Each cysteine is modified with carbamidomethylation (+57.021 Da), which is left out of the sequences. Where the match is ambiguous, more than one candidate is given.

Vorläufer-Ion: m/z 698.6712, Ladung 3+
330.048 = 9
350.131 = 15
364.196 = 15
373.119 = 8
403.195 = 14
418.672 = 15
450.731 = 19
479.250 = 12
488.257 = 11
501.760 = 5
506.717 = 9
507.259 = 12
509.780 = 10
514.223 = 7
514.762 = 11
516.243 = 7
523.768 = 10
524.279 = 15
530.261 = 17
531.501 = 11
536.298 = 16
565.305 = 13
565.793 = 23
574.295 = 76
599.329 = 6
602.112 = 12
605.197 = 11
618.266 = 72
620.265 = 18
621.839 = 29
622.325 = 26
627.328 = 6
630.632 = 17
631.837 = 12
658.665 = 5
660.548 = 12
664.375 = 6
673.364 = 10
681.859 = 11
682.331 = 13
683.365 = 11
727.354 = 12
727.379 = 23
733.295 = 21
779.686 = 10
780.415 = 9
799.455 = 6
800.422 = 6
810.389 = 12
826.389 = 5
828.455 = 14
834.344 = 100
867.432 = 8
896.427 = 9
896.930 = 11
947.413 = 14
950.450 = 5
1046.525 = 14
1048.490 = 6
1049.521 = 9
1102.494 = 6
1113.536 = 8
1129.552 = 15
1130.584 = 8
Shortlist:
1. FRPPTQTFATITDPCDAR [99%]
Mods: only the fixed ones; Elemental formula: C91H140N26O29S; Calculated mass: 2093.0000 Da; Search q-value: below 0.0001; Source protein: TonB-dependent outer membrane receptor ChvT (chvT, A0A0H3CCA6); Taxon: Caulobacter vibrioides; Measured neutral mass: 2092.992 Da; Residues the ladder does not order: F1-T5, T7-F8, P14-C15, D16-R18
Assignments:
364.20 → b6++
373.12 → int. DPC
479.25 → b8-H2O++
488.26 → b8++
514.76 → b9-H2O++
523.77 → b9++
565.79 → b10-NH3++
574.30 → b10++
599.33 → b5
618.27 → y5
621.84 → b11-H2O++
622.33 → b11-NH3++
727.38 → b6
733.30 → y6
834.34 → y7
867.43 → b15++
947.41 → y8
1046.53 → b9
1048.49 → y9
1102.49 → y10-NH3
1130.58 → b10-NH3

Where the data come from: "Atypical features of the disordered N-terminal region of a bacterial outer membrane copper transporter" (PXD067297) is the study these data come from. The sample material stems from Caulobacter vibrioides NA1000. Sample details: strain: NA1000; medium: PYE. The peptides come from proteins digested with trypsin. Measured on timsTOF Pro.